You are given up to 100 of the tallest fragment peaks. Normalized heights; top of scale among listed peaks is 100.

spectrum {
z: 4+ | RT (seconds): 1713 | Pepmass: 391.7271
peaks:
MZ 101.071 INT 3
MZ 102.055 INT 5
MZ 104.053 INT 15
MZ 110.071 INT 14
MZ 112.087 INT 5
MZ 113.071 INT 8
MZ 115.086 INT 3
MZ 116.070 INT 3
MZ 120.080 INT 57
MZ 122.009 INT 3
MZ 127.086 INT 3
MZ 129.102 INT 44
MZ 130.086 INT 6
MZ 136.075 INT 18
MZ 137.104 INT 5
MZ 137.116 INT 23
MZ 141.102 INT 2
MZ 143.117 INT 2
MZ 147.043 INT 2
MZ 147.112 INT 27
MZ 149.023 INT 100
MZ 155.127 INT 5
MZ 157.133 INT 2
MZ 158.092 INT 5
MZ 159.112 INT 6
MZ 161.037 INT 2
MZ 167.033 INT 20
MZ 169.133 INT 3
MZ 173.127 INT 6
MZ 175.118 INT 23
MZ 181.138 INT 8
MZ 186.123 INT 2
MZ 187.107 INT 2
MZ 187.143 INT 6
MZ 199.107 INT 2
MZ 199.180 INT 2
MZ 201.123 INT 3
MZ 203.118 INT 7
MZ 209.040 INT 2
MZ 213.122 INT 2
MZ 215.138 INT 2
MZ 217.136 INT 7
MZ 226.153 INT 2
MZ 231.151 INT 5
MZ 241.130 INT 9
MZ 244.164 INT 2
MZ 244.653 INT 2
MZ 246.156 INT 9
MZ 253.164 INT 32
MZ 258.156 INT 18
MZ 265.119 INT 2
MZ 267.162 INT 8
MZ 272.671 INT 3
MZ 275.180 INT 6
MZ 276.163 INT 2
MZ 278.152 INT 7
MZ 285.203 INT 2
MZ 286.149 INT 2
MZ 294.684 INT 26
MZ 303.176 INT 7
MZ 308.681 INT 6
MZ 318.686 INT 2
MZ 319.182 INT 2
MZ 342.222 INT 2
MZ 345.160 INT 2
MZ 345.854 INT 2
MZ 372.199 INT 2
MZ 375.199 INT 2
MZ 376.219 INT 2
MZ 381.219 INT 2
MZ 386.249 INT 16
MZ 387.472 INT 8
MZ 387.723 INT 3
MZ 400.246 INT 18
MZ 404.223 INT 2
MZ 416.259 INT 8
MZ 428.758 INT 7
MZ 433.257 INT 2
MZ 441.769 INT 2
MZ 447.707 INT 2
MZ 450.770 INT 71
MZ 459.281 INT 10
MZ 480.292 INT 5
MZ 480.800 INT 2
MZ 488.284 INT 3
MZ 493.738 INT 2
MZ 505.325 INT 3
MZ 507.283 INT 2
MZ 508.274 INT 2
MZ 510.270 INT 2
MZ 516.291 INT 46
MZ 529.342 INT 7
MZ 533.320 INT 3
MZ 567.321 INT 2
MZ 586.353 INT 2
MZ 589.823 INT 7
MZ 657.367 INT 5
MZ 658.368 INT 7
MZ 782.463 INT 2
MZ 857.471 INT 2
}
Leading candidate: TRKFMTNRLLQR, probability 99%
Formula: C67H118N24O17S
Bond coverage: 10 of 11
Source protein: Small ribosomal subunit protein eS24 (RPS24, P62847)
Neutral mass: 1562.879 Da
Order not shown by the fragments: N7-R8
Assigned peaks:
y1: 175.12
y2: 303.18
y3: 416.26
y4: 529.34
y6 2+: 400.25
y7 2+: 450.77
y8 2+: 516.29
y9 2+: 589.82
y11 3+: 488.28
b2: 258.16
b3: 386.25
b4: 533.32
b4 2+: 267.16
b8 3+: 345.85
y1-NH3: 158.09
y2-NH3: 286.15
y6-NH3: 782.46
y7-H2O 2+: 441.77
y8-H2O 2+: 507.28
b2-NH3: 241.13
a4: 505.33
precursor-NH3 4+: 387.47
TNR internal: 372.20
immonium Q: 101.07
immonium M: 104.05
immonium R-NH3: 112.09
immonium F: 120.08
precursor-NH3 4+ iso1: 387.72

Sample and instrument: The sample was taken from Homo sapiens. Conditions of this sample: material: cell lysate; method: SILAC, Q Exactive; silac pair: MCF-10A vs MCF-7. Digestion: trypsin. The data were collected using HCD fragmentation.